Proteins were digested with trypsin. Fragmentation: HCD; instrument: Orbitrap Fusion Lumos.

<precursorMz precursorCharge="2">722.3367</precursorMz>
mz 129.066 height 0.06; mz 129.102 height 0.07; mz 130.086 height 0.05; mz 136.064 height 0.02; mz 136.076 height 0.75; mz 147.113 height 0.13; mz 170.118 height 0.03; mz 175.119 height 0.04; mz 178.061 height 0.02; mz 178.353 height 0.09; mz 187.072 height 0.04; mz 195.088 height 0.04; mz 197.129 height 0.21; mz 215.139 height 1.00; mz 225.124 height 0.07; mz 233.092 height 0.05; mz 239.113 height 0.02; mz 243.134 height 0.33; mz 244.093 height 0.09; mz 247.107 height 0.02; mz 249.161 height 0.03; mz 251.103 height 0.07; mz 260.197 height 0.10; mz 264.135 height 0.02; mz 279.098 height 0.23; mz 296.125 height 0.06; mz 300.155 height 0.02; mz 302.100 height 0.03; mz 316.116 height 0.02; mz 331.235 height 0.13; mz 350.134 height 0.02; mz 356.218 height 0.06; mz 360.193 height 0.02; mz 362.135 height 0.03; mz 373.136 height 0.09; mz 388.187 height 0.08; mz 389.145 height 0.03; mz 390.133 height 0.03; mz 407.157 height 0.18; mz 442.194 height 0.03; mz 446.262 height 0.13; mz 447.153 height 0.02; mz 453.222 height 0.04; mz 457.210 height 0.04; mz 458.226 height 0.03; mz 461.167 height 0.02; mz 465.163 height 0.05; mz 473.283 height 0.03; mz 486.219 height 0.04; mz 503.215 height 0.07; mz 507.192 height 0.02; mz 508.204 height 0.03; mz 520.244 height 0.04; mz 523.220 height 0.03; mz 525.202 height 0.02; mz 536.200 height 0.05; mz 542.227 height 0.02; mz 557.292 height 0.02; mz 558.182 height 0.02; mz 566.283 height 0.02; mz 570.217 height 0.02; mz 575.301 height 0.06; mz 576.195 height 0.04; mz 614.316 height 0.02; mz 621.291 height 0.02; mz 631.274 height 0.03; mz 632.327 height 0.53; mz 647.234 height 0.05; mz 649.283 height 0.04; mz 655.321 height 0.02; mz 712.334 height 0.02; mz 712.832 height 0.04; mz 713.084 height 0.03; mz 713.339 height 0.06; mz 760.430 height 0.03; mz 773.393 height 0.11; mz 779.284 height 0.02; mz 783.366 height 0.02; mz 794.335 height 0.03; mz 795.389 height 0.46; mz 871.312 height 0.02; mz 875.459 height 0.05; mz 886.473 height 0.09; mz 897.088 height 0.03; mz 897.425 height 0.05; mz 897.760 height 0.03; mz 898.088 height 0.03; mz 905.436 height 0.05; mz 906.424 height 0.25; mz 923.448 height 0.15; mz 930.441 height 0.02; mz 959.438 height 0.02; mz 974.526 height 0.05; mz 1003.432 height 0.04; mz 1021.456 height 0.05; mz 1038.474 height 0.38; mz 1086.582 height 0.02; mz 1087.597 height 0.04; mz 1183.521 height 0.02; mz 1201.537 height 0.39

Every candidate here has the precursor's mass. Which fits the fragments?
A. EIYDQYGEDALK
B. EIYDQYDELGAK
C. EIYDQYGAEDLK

EIYDQYGEDALK, labeled A. Matched b and y fragment ions: 12 for A, 8 for B and 10 for C.

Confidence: 99%
Fragment annotation: y1-H2O = 129.10, y1-NH3 = 130.09, imm. Y = 136.08, y1 = 147.11, int GE = 187.07, a2 = 215.14, b2-H2O = 225.12, b2 = 243.13, int DQ = 244.09, int YD-CO = 251.10, y2 = 260.20, int YD = 279.10, int DAL = 300.16, int GED = 302.10, int EDA = 316.12, y3 = 331.24, int YGE = 350.13, int GEDA = 373.14, b3-H2O = 388.19, int YDQ = 407.16, y4 = 446.26, y8-H2O^2 = 453.22, int YGED = 465.16, b4-H2O = 503.22, int IYDQ = 520.24, y5-H2O = 557.29, int YDQY = 570.22, y5 = 575.30, y6-H2O = 614.32, a5 = 621.29, b5-H2O = 631.27, y6 = 632.33, b5 = 649.28, b6-H2O = 794.34, y7 = 795.39, y8-H2O = 905.44, y8-NH3 = 906.42, y8 = 923.45, y9-NH3 = 1021.46, y9 = 1038.47, y10-H2O = 1183.52, y10 = 1201.54
Likely also present: IELLVDKTENLR, 2+, precursor 721.91. Ions: y1 = 175.12, b3 = 356.22, y6 = 760.43, y7 = 875.46, y8 = 974.53